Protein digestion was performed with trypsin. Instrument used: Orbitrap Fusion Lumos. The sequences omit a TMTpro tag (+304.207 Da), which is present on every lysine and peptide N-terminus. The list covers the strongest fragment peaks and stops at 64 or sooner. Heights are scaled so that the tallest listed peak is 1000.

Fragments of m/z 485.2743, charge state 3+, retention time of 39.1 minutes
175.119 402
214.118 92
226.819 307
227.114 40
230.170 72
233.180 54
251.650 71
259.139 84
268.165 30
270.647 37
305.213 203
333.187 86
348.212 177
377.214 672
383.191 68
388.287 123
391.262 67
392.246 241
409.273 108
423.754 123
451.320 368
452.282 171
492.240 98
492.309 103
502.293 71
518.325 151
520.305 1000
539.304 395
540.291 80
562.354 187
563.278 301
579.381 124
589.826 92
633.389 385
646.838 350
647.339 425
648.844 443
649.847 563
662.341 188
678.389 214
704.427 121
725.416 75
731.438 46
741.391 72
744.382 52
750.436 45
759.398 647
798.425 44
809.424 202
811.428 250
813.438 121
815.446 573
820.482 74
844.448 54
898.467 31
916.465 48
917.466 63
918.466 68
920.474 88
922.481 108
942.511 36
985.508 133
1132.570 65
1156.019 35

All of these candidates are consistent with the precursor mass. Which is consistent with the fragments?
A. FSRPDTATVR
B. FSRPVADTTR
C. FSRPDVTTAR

Best fit: B
Number of matched b and y ions: 7 for A, 9 for B and 6 for C.

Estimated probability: 99%
Identified fragments: [(175.119, "y1"), (259.139, "y2-NH3"), (268.165, "internal PVA"), (305.213, "tag ion"), (348.212, "b3++"), (377.214, "y3"), (383.191, "internal PVAD"), (452.282, "b1"), (492.240, "y4"), (563.278, "y5"), (589.826, "b8++"), (662.341, "y6"), (678.389, "b3-NH3"), (741.391, "y7-H2O"), (759.398, "y7"), (898.467, "y8-NH3"), (985.508, "y9-NH3")]